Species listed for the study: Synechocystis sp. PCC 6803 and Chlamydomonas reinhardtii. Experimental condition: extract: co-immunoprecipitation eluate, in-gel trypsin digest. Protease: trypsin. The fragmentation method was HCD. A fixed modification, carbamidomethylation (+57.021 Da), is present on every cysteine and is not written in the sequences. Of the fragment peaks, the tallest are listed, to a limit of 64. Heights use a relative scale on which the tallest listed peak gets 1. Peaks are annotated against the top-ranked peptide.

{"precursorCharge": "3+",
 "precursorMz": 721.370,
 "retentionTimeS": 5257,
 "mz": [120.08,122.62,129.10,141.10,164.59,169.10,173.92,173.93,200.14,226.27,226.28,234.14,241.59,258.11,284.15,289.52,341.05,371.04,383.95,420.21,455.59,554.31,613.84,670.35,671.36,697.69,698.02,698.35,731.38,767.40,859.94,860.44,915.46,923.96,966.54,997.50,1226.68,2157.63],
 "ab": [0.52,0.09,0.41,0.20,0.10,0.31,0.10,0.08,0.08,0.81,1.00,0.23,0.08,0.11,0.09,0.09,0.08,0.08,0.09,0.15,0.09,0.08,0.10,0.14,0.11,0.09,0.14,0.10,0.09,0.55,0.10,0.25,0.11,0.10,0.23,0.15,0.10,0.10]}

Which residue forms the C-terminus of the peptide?
Lysine, i.e. K.

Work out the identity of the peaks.
234.14 → y2 +SK
420.21 → y4 +GE
670.35 → y6 +HI
767.40 → y7 +P
966.54 → y9 +AK
1226.68 → y11 +FL
613.84 → y11^2
671.36 → y12^2 +D
859.94 → y15^2 +EFT
923.96 → y16^2 +Q
997.50 → y17^2 +F
697.69 → y18^3 +P
169.10 → b2 +AP
698.35 → b12^2
129.10 → y1-H2O
915.46 → y16-NH3^2
141.10 → a2
200.14 → int(AK)
258.11 → int(QE)
120.08 → imm. F
698.02 → y18^3 isotope

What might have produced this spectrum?
APFQEFTDFLAKPHIGESK
Posterior probability: 0.99
Alternative assignments: none close